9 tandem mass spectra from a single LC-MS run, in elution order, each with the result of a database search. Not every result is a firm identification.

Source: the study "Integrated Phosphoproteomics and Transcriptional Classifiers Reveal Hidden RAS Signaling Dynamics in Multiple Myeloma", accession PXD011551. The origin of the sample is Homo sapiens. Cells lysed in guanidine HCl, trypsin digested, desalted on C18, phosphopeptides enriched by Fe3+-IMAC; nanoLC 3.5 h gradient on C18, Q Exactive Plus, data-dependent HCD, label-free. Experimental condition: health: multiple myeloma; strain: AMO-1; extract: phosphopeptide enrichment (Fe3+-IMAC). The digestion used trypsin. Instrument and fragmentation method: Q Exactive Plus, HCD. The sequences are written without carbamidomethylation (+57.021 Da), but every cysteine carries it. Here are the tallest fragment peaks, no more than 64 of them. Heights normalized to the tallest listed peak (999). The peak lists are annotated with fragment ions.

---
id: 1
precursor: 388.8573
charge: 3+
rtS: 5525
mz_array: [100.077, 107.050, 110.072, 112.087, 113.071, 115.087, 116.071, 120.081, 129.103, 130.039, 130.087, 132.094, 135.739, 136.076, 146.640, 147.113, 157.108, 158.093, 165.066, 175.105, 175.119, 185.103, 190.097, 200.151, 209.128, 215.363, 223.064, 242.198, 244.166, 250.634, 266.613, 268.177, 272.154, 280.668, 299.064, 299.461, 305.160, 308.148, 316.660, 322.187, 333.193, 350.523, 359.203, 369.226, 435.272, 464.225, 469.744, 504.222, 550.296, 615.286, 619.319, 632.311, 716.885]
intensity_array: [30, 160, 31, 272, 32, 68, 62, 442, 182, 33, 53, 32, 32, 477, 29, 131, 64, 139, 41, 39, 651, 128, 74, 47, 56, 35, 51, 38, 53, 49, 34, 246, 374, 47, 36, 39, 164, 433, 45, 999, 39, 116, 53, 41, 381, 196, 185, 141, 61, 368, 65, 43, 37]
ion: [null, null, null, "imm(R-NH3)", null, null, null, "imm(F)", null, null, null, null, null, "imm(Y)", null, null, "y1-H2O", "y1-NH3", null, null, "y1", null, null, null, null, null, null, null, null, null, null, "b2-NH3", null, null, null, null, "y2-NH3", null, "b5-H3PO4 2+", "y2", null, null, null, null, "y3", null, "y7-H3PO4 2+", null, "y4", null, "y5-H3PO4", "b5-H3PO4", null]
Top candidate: KRYS(ph)DIFR
Confidence in the match: high
Chemical formula: C49H78N15O16P; Calculated monoisotopic mass: 1163.5489 Da; Precursor mass error: +1.0 ppm; Explained intensity: 55%; Cleavages seen: 4 of 7; Observed mass: 1163.550 Da

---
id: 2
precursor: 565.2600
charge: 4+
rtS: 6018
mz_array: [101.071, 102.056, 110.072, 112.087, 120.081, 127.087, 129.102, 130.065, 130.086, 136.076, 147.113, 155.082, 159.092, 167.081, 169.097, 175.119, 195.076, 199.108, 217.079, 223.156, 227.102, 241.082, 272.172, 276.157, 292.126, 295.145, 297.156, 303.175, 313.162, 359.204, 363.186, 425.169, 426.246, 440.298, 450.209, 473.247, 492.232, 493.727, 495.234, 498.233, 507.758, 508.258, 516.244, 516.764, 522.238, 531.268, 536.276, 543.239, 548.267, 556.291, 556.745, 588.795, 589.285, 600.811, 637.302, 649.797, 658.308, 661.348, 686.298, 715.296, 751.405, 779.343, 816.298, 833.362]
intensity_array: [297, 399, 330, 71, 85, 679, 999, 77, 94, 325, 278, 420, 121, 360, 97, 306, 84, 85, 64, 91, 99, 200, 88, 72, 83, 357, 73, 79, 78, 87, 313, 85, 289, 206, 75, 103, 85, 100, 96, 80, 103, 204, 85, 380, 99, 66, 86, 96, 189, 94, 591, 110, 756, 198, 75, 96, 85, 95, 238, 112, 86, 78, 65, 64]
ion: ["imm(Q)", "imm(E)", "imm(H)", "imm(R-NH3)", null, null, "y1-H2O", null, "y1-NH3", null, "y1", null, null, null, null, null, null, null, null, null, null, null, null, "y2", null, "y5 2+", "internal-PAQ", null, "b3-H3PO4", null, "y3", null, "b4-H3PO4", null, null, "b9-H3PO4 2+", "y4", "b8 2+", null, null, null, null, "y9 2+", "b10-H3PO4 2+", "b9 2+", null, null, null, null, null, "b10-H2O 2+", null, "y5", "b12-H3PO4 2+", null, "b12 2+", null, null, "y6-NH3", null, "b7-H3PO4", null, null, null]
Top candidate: RSS(ph)LPLDHGSPAQENPESEK
Confidence in the match: medium
Alternatives: RS(ph)SLPLDHGSPAQENPESEK [very low]
Observed mass: 2257.011 Da

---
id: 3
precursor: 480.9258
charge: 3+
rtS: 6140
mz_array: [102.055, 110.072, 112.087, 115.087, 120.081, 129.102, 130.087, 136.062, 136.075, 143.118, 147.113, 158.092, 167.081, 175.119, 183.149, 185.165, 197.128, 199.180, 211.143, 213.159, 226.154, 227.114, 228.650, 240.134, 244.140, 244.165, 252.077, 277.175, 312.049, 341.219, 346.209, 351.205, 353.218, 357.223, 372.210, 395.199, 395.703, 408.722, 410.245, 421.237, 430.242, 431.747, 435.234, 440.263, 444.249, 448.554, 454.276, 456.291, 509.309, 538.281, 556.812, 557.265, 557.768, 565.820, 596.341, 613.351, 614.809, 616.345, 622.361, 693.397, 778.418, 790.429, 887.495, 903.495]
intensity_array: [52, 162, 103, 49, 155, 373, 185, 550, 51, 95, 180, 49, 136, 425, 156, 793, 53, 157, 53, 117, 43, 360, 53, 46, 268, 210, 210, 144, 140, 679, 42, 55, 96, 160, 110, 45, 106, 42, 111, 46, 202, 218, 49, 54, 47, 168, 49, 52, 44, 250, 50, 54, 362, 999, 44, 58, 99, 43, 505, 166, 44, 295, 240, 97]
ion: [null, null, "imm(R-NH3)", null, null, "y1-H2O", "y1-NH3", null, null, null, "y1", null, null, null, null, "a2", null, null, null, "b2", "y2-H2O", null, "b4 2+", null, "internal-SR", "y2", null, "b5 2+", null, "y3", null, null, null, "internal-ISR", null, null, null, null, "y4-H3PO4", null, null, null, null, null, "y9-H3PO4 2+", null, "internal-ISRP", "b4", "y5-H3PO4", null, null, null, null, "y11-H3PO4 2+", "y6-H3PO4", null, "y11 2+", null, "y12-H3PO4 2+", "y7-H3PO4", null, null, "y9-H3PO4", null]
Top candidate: VISRPPPSVS(ph)PPK
Confidence in the match: fairly high
Alternatives: VISRPPPS(ph)VSPPK [very low]
Chemical formula: C62H106N17O20P; Calculated monoisotopic mass: 1439.7538 Da; Precursor mass error: +1.3 ppm; Explained intensity: 51%; Cleavages seen: 6 of 12; Observed mass: 1439.756 Da

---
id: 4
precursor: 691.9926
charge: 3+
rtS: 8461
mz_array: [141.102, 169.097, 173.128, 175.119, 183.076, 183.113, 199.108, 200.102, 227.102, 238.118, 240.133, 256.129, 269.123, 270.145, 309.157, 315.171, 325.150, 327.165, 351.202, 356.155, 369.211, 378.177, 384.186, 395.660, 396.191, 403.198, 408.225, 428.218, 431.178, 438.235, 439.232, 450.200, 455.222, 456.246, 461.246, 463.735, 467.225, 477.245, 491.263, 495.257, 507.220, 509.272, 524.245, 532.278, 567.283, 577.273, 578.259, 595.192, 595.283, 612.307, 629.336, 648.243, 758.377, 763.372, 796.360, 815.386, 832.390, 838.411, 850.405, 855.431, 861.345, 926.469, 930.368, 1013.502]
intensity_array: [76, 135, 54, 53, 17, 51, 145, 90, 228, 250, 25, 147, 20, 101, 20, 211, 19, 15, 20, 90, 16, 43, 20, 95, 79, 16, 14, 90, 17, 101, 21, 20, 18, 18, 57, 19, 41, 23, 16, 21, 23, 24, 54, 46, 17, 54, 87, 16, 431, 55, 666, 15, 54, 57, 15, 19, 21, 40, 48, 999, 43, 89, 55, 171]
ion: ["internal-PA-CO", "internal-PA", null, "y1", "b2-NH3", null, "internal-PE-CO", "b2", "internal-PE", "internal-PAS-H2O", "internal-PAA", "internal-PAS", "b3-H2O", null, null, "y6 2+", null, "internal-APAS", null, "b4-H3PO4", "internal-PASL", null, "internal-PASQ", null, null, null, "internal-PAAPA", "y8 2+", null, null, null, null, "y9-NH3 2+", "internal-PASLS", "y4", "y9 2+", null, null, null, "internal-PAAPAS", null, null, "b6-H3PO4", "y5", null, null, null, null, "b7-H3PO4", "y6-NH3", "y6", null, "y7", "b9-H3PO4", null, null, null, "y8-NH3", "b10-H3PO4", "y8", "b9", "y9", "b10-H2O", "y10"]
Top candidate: AQSS(ph)PAAPASLSAPEPASQAR
Confidence in the match: medium
Alternatives: AQS(ph)SPAAPASLSAPEPASQAR [very low]
Observed mass: 2072.956 Da

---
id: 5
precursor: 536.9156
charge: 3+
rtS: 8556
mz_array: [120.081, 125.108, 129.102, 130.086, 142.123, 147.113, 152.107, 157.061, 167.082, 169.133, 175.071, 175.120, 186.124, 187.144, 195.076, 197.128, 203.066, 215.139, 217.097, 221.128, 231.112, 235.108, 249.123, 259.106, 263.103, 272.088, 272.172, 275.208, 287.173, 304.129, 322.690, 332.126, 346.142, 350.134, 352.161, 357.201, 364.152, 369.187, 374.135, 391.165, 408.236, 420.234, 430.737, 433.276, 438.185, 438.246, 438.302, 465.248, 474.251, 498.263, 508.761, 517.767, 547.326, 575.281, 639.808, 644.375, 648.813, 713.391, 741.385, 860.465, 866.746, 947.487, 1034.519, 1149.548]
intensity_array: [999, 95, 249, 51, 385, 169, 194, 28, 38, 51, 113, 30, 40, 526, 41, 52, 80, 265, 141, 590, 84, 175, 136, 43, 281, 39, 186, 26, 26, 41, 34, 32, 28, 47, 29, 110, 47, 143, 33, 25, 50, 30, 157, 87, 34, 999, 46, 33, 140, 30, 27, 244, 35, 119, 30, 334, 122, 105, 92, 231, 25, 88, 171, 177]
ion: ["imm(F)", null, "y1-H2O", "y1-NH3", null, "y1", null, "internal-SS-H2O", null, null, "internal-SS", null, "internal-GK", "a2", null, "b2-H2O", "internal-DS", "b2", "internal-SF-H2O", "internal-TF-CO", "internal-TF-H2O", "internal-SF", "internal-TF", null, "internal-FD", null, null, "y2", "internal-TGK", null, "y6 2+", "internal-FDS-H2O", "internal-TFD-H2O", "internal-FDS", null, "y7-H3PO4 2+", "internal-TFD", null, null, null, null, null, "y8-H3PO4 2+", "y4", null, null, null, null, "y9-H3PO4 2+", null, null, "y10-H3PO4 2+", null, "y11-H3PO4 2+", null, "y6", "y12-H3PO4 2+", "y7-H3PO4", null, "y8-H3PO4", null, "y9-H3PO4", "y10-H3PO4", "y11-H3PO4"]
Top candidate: LTFDSSFS(ph)PNTGKK
Confidence in the match: high
Chemical formula: C68H106N17O26P; Calculated monoisotopic mass: 1607.7233 Da; Precursor mass error: +1.1 ppm; Explained intensity: 69%; Cleavages seen: 5 of 13; Observed mass: 1607.725 Da

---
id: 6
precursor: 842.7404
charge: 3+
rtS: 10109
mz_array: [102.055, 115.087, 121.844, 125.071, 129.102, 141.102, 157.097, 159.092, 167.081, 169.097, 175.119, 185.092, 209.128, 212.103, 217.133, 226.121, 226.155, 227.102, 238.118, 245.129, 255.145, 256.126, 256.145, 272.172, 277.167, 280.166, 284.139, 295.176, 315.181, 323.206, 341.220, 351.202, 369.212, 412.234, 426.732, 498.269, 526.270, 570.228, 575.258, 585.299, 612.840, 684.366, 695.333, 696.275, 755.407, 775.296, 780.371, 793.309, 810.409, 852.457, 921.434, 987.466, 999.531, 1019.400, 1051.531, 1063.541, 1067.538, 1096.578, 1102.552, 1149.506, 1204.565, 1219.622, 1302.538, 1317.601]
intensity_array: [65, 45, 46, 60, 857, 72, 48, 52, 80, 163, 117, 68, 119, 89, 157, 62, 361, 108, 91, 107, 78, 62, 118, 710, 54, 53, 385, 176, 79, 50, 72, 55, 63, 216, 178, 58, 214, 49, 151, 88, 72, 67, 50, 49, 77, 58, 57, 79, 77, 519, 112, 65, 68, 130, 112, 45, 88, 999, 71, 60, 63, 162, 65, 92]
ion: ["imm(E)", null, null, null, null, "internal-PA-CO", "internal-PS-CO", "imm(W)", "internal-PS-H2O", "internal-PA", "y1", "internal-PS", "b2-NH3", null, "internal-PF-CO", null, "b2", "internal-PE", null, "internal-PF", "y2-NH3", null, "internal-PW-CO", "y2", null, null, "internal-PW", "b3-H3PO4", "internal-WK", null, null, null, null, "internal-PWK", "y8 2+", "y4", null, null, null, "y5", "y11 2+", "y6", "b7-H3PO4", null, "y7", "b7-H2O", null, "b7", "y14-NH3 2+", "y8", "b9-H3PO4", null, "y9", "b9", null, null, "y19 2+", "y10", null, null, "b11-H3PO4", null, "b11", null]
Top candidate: KPS(ph)PSESPEPWKPFPAVSPEPR
Confidence in the match: fairly high
Chemical formula: C113H169N28O36P; Calculated monoisotopic mass: 2525.1992 Da; Precursor mass error: +0.1 ppm; Explained intensity: 69%; Cleavages seen: 14 of 21; Observed mass: 2525.199 Da

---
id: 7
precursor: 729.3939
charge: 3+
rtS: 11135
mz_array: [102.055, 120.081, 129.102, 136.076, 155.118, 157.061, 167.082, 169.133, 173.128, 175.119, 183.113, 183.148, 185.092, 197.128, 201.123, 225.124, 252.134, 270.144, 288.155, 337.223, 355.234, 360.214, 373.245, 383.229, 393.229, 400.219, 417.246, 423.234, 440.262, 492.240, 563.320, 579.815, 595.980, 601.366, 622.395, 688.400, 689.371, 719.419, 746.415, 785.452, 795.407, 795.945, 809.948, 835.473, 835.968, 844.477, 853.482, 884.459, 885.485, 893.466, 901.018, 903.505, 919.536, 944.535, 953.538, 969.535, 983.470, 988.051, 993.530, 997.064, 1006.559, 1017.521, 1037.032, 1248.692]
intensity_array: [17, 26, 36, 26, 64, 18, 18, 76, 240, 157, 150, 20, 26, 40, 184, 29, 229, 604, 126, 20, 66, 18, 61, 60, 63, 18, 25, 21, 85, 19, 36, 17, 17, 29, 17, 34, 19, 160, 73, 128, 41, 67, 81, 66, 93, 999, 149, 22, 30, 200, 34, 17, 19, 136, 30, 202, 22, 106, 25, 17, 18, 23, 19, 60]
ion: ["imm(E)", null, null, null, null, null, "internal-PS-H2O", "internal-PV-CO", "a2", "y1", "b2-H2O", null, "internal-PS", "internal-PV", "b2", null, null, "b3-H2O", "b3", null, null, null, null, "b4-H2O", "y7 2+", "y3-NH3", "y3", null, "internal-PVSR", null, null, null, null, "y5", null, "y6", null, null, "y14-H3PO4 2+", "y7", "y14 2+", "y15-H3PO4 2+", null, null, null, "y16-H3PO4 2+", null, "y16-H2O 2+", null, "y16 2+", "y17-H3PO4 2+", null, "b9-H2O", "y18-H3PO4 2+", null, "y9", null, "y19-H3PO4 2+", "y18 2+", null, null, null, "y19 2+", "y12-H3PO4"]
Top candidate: ISSLPVSRPIS(ph)PSPSAILER
Confidence in the match: fairly high
Chemical formula: C93H161N26O32P; Calculated monoisotopic mass: 2185.1508 Da; Precursor mass error: +4.2 ppm; Explained intensity: 74%; Cleavages seen: 11 of 19; Observed mass: 2185.160 Da

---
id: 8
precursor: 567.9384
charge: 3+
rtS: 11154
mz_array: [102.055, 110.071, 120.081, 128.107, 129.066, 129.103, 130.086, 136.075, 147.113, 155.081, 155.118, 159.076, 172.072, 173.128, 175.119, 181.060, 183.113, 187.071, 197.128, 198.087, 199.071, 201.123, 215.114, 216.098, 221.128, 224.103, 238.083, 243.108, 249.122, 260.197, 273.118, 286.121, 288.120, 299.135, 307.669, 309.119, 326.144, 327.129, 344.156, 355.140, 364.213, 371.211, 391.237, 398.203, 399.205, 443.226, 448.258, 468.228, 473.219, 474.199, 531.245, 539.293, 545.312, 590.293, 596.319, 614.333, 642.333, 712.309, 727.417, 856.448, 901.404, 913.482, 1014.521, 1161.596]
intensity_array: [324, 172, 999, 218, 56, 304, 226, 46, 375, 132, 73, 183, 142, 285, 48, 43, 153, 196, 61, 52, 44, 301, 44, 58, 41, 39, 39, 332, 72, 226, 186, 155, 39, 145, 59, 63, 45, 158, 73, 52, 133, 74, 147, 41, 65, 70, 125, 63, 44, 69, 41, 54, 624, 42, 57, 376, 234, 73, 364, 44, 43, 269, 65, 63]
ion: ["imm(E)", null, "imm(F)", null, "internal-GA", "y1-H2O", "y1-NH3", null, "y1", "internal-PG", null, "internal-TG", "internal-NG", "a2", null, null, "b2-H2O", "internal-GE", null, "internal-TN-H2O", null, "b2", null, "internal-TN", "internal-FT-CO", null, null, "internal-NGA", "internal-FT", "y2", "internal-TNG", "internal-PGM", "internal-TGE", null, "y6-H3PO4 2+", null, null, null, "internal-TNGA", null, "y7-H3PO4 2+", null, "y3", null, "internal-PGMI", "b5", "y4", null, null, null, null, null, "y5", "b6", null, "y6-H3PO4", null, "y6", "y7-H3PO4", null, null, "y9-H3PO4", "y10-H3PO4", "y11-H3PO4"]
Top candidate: VTNGAFTGEIS(ph)PGMIK
Confidence in the match: high
Chemical formula: C71H117N18O26PS; Calculated monoisotopic mass: 1700.7845 Da; Precursor mass error: +5.2 ppm; Explained intensity: 78%; Cleavages seen: 9 of 15; Observed mass: 1700.793 Da

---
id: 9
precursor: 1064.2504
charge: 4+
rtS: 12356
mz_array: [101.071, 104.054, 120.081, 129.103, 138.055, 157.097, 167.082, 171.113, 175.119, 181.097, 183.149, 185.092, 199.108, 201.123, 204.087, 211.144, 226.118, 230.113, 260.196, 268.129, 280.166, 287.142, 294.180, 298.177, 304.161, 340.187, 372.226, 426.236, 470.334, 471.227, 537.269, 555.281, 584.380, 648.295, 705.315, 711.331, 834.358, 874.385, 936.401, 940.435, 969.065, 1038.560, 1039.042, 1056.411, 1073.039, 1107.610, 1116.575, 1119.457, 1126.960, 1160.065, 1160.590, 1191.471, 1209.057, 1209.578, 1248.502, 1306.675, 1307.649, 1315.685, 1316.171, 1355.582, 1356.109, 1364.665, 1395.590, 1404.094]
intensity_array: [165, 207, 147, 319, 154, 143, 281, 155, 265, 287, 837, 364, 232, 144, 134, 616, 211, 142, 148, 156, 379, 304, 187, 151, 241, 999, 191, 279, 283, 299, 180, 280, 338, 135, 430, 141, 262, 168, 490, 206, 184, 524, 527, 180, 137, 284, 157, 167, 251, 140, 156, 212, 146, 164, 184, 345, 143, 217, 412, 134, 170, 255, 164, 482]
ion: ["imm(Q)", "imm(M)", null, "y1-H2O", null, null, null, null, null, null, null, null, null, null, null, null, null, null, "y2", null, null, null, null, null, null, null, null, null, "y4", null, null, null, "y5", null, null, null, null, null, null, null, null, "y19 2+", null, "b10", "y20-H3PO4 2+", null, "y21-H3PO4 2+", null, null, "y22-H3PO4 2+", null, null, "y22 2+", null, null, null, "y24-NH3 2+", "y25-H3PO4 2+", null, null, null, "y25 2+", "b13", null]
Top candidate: SSS(ph)PTSSLTQPIEMPTLSSS(ph)PTEERPTVGPGQQDNPLLK
Confidence in the match: very low
Alternatives: SSS(ph)PTSSLTQPIEMPTLSSSPTEERPT(ph)VGPGQQDNPLLK [very low]; S(ph)SSPTSSLTQPIEMPTLSSS(ph)PTEERPTVGPGQQDNPLLK [very low]; SSSPTSS(ph)LTQPIEMPTLSSS(ph)PTEERPTVGPGQQDNPLLK [very low]
Observed mass: 4252.972 Da